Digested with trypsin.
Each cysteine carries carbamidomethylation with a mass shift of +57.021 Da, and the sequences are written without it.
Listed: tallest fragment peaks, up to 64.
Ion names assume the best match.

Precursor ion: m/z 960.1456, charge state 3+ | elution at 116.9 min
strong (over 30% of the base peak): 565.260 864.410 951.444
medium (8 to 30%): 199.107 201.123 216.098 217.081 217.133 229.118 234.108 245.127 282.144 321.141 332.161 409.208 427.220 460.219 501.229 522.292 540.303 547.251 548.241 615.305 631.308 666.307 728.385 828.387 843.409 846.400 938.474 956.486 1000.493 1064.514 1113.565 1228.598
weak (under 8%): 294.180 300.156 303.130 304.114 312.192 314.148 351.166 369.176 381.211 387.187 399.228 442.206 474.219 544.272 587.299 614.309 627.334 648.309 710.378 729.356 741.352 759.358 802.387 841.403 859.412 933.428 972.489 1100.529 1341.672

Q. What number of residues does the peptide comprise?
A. Its length is 29 residues.

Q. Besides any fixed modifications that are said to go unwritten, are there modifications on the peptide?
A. No.

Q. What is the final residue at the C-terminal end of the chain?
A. Serine (S).

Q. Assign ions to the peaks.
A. y2 +QS 234.11, y3 +S 321.14, y5 +PF 565.26, y6 +T 666.31, y8 +PT 864.41, y9 +S 951.44, y10 +I 1064.51, b2 +DL 229.12, b4 +PT 427.22, b5 +L 540.30, b6 +S 627.33, b7 +T 728.39, b8 +D 843.41, b9 +I 956.49, b11 +GS 1100.53, b13 +GA 1228.60, b14 +I 1341.67, y2-H2O 216.10, y2-NH3 217.08, y3-H2O 303.13, y3-NH3 304.11, y5-H2O 547.25, y5-NH3 548.24, y6-H2O 648.31, y8-H2O 846.40, y9-H2O 933.43, b4-H2O 409.21, b5-H2O 522.29, b7-H2O 710.38, b9-H2O 938.47, a2 201.12, PT internal 199.11, PF-CO internal 217.13, PF internal 245.13, LPT-H2O internal 294.18, AID internal 300.16, LPT internal 312.19, PFS-H2O internal 314.15, PFS internal 332.16, TDIG internal 387.19, PFSQ internal 460.22, PTTPF internal 544.27, PTTPFS internal 631.31

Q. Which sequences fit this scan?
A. DLPTLSTDIGSGAIDSSALISPTTPFSQS [99%]